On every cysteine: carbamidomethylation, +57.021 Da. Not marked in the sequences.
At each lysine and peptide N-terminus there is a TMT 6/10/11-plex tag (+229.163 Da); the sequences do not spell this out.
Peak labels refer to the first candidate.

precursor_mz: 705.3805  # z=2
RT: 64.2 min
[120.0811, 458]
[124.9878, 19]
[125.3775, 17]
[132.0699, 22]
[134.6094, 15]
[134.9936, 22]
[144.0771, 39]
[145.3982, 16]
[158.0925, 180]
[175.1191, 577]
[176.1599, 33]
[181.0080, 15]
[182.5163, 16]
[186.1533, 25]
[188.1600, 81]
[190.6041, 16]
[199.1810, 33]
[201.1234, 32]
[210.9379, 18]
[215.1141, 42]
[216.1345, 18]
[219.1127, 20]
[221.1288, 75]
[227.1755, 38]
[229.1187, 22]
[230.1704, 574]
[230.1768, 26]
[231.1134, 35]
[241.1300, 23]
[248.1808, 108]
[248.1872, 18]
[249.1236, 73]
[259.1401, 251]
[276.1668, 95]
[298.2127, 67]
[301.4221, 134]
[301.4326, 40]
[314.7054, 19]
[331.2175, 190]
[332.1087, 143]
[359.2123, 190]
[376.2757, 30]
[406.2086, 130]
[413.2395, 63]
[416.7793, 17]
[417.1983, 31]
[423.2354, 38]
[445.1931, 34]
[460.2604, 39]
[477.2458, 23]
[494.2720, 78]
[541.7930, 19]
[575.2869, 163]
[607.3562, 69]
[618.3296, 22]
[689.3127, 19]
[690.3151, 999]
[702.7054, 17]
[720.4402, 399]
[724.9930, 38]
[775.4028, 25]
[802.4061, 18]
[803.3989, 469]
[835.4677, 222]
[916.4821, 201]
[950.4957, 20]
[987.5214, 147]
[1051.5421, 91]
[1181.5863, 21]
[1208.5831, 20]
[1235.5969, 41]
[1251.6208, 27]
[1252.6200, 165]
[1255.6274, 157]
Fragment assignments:
175.1191 y1 +R
276.1668 y2 +T
423.2354 y3 +F
494.2720 y4 +A
607.3562 y5 +L
720.4402 y6 +I
835.4677 y7 +D
950.4957 y8 +D
1051.5421 y9 +T
359.2123 b1 +E
460.2604 b2 +T
575.2869 b3 +D
690.3151 b4 +D
803.3989 b5 +I
916.4821 b6 +L
987.5214 b7 +A
158.0925 y1-NH3
259.1401 y2-NH3
406.2086 y3-NH3
477.2458 y4-NH3
331.2175 a1
775.4028 a5
199.1810 internal IL-CO
201.1234 internal DI-CO
219.1127 internal AF
221.1288 internal FT-CO
227.1755 internal IL
229.1187 internal DI
231.1134 internal FT-H2O
249.1236 internal FT
298.2127 internal ILA
332.1087 internal TDD
413.2395 internal DILA
445.1931 internal TDDI
120.0811 imm(F)
230.1704 tag ion
Leading candidate: ETDDILAFTR
Estimated confidence: 99%
Mass error: +4.5 ppm | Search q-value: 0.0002 | Protein match: Zinc transporter ZIP12 (Slc39a12, Q5FWH7) | Protein positions: 162-171 | Species: Mus musculus

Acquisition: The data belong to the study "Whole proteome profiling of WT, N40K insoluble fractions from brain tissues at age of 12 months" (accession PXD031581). Sample organism: Mus musculus. Sample details: run type: fraction series; material: hippocampus; time: 12 months of age; extract: RIPA-insoluble fraction (8 M urea, 2% SDS); tmt mix: wild type and N40K transgenic; fraction: 35. For digestion, trypsin was used. Spectra were acquired by HCD fragmentation; the instrument was Q Exactive HF.